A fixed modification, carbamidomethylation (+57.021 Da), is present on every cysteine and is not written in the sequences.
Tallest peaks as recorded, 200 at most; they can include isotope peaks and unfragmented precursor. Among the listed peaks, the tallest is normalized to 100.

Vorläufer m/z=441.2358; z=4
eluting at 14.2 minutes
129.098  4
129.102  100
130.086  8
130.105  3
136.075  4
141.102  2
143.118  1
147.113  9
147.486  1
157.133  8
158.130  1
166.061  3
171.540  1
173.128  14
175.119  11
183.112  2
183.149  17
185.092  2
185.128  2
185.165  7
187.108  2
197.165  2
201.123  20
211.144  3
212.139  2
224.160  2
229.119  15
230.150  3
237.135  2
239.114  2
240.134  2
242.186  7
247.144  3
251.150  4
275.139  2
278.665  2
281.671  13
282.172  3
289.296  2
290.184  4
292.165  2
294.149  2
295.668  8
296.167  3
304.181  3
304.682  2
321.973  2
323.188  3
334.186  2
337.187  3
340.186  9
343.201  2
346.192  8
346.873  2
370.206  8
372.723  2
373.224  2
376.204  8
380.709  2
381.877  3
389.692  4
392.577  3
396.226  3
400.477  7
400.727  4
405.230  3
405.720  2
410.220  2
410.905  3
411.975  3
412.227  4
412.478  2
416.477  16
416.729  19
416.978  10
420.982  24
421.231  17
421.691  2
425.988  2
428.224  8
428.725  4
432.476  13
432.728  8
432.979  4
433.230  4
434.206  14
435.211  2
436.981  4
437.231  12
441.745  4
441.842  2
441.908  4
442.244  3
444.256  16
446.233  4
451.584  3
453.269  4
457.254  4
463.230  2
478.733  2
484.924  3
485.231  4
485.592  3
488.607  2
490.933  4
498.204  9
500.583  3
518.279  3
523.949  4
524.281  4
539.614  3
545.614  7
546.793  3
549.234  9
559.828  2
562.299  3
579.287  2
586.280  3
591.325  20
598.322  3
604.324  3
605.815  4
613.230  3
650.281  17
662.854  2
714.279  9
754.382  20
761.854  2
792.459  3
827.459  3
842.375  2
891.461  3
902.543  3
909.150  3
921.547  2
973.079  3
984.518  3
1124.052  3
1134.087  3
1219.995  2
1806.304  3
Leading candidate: KVELHTVIKTDGM[Oxidation]M[Oxidation]K
Probability: 90%
Modifications: oxidation on M13 and oxidation on M14
Molecular formula: C75H132N20O24S2
Calculated monoisotopic mass: 1760.9165 Da
Precursor mass error: -1.4 ppm
Share of listed intensity explained: 30%
Organism: Aliivibrio salmonicida
Observed mass: 1760.914 Da
Residues the ladder does not order: K1-H5, T6-I8, G12-M13
Matched peaks:
129.102	y1-H2O
130.086	y1-NH3
130.105	y1-H2O isotope
147.113	y1
211.144	b2-NH3
230.150	y2-CH4SO
294.149	y2
295.668	b5-NH3++
296.167	b5-NH3++ isotope
304.181	b5++
304.682	b5++ isotope
340.186	b3-NH3
346.192	b6-NH3++
389.692	y7-CH4SO++
421.691	y7++
434.206	y4-CH4SO
435.211	y4-CH4SO isotope
436.981	p-NH3++++
453.269	b4-NH3
498.204	y4
549.234	y5-CH4SO
613.230	y5
650.281	y6-CH4SO
714.279	y6
842.375	y7
891.461	y8-CH4SO
902.543	b8-H2O

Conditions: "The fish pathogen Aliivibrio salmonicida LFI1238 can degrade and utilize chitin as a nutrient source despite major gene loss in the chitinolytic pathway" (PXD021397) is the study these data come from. Organism: Aliivibrio salmonicida LFI1238. Recorded for this sample: strain: LFI1238; medium: minimal medium with 1% beta-chitin as sole carbon source; time: mid-exponential phase. Digested with trypsin. The instrument was Q Exactive, and the fragmentation method was HCD.